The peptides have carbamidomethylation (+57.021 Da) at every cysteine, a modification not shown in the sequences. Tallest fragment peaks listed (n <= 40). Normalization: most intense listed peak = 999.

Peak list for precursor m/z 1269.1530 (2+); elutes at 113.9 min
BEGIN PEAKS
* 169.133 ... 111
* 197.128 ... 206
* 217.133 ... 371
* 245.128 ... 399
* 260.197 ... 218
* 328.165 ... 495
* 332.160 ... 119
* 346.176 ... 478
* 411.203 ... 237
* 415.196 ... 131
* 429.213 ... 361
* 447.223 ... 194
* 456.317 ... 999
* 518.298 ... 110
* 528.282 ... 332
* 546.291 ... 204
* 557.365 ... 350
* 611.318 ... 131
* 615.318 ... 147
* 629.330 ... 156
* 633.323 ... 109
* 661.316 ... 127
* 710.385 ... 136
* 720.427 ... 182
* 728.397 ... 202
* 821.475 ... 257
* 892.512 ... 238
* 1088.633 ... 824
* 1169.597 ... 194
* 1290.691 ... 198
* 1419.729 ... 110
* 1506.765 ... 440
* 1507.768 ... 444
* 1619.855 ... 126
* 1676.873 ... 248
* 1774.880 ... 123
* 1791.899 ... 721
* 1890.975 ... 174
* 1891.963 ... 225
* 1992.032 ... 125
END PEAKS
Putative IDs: {"LSPFTTVN(deam)GISESDPVATYTPVIK": "99%"}
Modifications: deamidation on N8 | Molecular formula: C115H181N25O39 | Monoisotopic mass: 2536.2949 Da | Mass error: -1.3 ppm | Share of listed intensity explained: 87% | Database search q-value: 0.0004 | Source protein: NADH-dependent flavin oxidoreductase, Oye family (SPO2615, Q5LQ81) | Organism: Ruegeria pomeroyi | Precursor neutral mass: 2536.291 Da | Residues whose order the peaks leave open: L1-T5, S13-D14, P15-V16, P21-V22, I23-K24
Peak labels: 169.133 internal PV-CO, 197.128 internal PV, 217.133 internal PF-CO, 245.128 internal PF, 260.197 y2, 328.165 internal PFT-H2O, 332.160 internal SPF, 346.176 internal PFT, 447.223 internal PFTT, 456.317 y4, 518.298 a5, 528.282 b5-H2O, 546.291 b5, 557.365 y5, 629.330 b6-H2O, 633.323 internal PVATYT, 661.316 internal PFTTVN(deam), 720.427 y6, 728.397 b7-H2O, 821.475 y7, 892.512 y8, 1088.633 y10, 1290.691 y12, 1419.729 y13, 1506.765 y14, 1507.768 y14 isotope, 1619.855 y15, 1676.873 y16, 1774.880 y17-NH3, 1791.899 y17, 1890.975 y18, 1891.963 y18 isotope

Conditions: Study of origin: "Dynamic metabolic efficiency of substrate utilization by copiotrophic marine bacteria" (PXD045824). The study's record names Alteromonas macleodii and Ruegeria pomeroyi DSS-3. Sample conditions: strain: DSS-3; material: cells; medium: acetate. Digestion: trypsin. Analysis was carried out on Orbitrap Fusion.